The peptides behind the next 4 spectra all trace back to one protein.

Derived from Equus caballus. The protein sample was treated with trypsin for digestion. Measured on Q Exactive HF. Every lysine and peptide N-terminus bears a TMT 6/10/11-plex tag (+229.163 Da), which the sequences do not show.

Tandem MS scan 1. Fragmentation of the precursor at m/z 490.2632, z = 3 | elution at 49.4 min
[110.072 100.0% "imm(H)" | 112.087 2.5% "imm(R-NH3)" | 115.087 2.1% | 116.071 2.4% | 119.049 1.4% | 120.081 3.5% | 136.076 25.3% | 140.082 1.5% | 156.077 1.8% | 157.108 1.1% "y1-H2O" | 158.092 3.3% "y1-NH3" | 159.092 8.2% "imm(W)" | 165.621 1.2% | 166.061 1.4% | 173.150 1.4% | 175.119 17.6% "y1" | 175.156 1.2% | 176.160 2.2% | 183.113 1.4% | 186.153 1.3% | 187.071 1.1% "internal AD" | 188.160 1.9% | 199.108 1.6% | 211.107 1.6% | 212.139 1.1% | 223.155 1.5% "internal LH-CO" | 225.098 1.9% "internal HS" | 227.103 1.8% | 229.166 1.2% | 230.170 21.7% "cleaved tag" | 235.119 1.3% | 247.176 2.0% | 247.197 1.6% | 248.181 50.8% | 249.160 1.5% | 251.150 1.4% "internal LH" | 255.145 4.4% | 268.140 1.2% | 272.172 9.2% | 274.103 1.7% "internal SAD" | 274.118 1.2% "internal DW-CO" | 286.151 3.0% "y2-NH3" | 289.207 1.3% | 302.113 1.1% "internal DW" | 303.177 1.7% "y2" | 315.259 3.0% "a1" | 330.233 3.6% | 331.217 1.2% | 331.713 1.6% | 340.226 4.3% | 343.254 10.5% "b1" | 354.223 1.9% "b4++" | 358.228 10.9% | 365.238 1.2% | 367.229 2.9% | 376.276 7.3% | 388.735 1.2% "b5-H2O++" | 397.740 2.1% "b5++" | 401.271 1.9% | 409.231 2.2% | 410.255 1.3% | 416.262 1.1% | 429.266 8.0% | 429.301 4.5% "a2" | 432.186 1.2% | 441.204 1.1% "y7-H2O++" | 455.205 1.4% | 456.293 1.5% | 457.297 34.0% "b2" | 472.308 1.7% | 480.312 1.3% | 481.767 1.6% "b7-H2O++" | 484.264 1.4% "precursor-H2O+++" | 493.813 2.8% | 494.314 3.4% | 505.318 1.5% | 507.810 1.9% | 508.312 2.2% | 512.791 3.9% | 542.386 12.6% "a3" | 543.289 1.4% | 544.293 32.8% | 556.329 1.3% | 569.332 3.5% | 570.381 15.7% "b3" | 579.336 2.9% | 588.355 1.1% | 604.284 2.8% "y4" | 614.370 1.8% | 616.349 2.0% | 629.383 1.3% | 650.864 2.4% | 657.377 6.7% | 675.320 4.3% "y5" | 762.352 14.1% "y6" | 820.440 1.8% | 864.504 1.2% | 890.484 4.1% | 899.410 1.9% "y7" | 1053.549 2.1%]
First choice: LNLHSADWQR (prob. 0.99)

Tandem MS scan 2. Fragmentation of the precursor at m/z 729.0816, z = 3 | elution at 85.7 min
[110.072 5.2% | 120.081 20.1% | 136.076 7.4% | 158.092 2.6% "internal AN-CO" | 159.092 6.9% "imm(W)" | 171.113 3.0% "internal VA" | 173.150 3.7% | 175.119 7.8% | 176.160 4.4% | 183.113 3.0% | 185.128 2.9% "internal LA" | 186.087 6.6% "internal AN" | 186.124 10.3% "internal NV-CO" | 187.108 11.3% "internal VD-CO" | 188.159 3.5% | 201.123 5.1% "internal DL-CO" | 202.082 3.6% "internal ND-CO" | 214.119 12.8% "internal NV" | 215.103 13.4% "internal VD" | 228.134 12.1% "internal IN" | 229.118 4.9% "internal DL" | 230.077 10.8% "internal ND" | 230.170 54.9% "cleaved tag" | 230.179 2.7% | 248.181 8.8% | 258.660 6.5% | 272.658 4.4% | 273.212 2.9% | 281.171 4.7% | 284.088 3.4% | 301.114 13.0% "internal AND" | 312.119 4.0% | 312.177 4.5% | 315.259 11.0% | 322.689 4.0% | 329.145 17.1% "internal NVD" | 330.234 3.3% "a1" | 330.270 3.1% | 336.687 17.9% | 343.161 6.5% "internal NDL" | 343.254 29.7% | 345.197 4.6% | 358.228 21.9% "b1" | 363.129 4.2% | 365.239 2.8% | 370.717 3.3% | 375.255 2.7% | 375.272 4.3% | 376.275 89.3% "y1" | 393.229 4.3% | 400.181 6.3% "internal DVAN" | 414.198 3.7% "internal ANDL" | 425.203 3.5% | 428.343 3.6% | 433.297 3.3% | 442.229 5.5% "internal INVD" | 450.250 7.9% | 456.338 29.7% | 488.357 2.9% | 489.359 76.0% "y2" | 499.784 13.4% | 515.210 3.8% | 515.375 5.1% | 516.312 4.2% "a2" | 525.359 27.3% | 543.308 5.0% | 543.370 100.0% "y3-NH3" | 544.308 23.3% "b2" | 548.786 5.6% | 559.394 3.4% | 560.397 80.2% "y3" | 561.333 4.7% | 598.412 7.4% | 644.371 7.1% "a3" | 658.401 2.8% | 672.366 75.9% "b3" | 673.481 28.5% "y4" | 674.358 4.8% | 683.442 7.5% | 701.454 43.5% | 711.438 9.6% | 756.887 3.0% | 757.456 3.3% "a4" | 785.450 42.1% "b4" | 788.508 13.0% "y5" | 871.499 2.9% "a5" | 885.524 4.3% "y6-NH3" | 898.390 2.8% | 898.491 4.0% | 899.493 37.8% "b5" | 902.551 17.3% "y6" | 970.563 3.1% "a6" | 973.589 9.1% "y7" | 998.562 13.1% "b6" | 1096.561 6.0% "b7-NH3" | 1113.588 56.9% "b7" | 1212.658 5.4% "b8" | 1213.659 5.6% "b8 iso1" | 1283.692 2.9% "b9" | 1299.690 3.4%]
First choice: QWQINVDVANDLALK (prob. 0.99)

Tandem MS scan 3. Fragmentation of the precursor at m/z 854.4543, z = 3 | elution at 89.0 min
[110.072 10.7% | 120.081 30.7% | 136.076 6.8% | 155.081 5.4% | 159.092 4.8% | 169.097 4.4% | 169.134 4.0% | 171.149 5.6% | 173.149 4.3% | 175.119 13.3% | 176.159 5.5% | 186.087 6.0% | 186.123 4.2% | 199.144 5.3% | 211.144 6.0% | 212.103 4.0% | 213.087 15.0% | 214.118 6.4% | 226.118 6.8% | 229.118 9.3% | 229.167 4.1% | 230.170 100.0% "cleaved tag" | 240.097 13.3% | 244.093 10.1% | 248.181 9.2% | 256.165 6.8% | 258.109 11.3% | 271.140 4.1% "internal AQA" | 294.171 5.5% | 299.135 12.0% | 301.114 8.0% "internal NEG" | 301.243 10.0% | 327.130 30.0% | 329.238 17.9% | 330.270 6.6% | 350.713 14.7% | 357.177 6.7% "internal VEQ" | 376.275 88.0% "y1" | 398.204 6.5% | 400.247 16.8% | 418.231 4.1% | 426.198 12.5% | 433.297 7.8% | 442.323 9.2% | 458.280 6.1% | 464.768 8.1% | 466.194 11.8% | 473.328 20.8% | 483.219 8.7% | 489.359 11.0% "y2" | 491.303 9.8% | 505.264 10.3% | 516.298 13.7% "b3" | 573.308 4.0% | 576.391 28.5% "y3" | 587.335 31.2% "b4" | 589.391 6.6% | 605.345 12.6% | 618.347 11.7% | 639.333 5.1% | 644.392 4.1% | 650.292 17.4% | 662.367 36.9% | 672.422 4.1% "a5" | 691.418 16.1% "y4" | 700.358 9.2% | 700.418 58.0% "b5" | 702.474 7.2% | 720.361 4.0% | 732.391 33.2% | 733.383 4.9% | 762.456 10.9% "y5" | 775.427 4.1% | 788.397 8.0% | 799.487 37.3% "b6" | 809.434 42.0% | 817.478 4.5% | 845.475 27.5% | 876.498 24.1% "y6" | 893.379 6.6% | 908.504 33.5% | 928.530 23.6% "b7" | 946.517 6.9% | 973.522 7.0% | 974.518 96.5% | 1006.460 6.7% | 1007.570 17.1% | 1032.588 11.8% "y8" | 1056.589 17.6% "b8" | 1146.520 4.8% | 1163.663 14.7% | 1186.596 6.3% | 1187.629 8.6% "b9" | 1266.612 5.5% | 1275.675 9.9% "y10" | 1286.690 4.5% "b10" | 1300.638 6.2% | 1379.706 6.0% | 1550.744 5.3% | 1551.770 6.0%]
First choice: SAQALVEQMVNEGVNADSIK (prob. 0.99)
Probable second peptide in the scan: GMSLNLEPDNVGVVVFGNDK/3 at m/z 854.79, with 418.231 b2; 491.303 y2; 505.264 b3; 605.345 y3; 618.347 b4; 662.367 y4; 732.391 b5; 809.434 y5; 845.475 b6; 908.504 y6; 974.518 b7; 1007.570 y7; 1163.663 y9; 1186.596 b9; 1300.638 b10

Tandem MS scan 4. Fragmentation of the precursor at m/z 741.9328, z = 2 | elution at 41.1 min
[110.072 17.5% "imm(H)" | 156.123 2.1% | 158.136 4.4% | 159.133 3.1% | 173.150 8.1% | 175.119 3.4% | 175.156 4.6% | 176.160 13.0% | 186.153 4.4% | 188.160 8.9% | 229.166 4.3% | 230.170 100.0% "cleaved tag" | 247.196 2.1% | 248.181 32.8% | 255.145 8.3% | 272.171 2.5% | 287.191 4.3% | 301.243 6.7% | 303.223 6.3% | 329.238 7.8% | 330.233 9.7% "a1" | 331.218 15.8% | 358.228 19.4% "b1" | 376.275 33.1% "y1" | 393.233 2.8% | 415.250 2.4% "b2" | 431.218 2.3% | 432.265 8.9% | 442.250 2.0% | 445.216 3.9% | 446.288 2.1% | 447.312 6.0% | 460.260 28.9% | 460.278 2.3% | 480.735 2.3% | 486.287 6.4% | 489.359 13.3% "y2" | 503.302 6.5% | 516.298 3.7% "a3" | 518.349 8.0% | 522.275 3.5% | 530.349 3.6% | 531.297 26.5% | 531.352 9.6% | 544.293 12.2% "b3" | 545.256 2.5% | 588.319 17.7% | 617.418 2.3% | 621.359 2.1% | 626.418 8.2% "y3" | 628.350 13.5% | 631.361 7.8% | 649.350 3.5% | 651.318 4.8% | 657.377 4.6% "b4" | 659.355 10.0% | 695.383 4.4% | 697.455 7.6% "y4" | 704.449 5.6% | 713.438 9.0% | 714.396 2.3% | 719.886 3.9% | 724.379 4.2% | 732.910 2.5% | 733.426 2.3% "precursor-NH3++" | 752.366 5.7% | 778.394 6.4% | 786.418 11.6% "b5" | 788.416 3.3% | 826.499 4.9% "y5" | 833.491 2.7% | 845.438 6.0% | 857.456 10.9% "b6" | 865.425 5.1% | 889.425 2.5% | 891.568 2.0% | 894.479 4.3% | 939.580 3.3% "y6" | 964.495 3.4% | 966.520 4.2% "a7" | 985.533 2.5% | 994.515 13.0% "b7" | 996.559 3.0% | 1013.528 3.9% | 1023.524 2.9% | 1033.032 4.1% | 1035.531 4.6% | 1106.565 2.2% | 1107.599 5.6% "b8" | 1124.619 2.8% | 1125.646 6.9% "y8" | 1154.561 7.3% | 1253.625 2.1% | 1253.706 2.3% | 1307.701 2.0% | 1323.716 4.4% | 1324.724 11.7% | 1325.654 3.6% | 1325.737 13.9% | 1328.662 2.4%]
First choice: QGEIEAHIK (prob. 0.99)
Probable second peptide in the scan: QQYESVAAK/2 at m/z 741.42, with 447.312 y2; 486.287 b2; 518.349 y3; 617.418 y4; 649.350 b3; 704.449 y5; 778.394 b4; 833.491 y6; 865.425 b5; 964.495 b6; 996.559 y7; 1035.531 b7; 1106.565 b8; 1124.619 y8

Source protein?
Dystrophin (DMD, A0A9L0RJK9).